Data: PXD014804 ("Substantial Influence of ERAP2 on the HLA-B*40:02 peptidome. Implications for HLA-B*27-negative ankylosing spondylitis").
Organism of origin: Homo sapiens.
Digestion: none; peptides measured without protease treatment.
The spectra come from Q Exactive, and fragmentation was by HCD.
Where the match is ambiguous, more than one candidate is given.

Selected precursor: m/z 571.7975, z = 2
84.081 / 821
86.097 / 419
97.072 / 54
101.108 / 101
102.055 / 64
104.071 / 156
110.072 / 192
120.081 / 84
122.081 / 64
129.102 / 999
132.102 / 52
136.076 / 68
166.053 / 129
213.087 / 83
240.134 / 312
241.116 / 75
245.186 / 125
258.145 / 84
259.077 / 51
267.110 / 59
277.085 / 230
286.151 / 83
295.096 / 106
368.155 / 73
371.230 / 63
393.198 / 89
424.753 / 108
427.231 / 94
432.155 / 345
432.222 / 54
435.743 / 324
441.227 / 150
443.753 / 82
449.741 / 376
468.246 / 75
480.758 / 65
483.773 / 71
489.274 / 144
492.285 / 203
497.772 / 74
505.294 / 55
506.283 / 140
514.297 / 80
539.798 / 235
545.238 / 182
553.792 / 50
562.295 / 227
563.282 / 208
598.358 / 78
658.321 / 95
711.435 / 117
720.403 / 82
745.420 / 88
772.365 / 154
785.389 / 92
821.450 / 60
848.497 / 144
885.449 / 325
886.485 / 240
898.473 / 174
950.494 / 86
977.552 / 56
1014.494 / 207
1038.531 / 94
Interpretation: KELNILHEM[Oxidation] - 99%
Mods: oxidation on M9
Elemental formula: C49H83N13O16S
Theoretical neutral mass: 1141.5801 Da
Precursor mass error: +0.3 ppm
Explained intensity: 53%
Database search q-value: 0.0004
Measured neutral mass: 1141.580 Da
Order not shown by the fragments: none
Matched peaks: imm(K-17) at 84.081, imm(L/I) at 86.097, a1 at 101.108, imm(E) at 102.055, imm(H) at 110.072, y1 at 166.053, b2-18 at 240.134, b2-17 at 241.116, b2 at 258.145, y2-18 at 277.085, y2 at 295.096, y3-64 at 368.155, b3 at 371.230, b7^2 at 424.753, y3 at 432.155, b4-17 at 468.246, b8-17^2 at 480.758, b8^2 at 489.274, precursor-64^2 at 539.798, y4 at 545.238, precursor-17^2 at 563.282, b5 at 598.358, y5 at 658.321, b6 at 711.435, y6 at 772.365, y7-64 at 821.450, b7 at 848.497, y7 at 885.449, y8-64 at 950.494, y8 at 1014.494